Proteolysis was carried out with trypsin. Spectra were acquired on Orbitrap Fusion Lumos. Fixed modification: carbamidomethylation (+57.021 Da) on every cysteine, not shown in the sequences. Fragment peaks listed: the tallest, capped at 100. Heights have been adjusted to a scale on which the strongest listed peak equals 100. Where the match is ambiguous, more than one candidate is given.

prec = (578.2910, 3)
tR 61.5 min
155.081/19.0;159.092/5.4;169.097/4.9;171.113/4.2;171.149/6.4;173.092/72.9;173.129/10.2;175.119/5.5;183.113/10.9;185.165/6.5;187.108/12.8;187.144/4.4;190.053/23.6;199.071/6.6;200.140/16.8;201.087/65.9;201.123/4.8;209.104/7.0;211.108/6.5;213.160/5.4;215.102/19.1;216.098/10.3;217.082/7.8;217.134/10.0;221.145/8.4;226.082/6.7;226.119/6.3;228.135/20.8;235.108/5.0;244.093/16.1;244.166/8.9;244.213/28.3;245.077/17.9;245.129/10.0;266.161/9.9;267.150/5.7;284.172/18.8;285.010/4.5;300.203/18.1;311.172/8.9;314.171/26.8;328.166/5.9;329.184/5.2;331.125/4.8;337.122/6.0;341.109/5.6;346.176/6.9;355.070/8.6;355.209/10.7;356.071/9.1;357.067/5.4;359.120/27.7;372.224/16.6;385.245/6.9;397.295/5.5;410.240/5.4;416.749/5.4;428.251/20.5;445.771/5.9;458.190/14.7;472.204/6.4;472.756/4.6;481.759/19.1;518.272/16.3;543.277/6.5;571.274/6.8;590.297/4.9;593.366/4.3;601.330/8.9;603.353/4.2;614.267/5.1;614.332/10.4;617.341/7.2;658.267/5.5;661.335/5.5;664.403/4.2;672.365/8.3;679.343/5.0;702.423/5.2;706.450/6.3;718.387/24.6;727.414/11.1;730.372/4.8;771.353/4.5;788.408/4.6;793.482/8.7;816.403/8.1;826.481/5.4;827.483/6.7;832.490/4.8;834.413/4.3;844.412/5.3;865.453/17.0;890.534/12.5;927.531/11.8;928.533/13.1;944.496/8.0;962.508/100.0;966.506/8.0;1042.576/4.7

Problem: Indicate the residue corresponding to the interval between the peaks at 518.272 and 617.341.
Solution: Observed 99.069, residue mass 99.068, matched to valine (V).

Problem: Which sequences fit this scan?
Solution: AEVDENIPFTVYAHK (confident, 99%)

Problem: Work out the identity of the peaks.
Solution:
  962.508 y8
  173.092 a2
  201.087 b2
  359.120 DEN internal
  718.387 y6
  481.759 y8²⁺
  284.172 y2
  865.453 y7
  518.272 y4
  458.190 VDEN internal
  355.209 y3
  266.161 y2-H2O
  944.496 y8-H2O
  617.341 y5
  346.176 PFT internal
  472.204 DENI internal
  328.166 PFT-H2O internal
  341.109 DEN-H2O internal
  658.267 b6
  679.343 PFTVYA internal
  472.756 y8-H2O²⁺
  771.353 b7
Probable co-eluting peptide: LNTVIWPSPK, charge 2, m/z 577.83; its peaks: b2 228.135, y2 244.166, b3 329.184, b4 428.251, y5 614.332, b6 727.414, y7 826.481, y8 927.531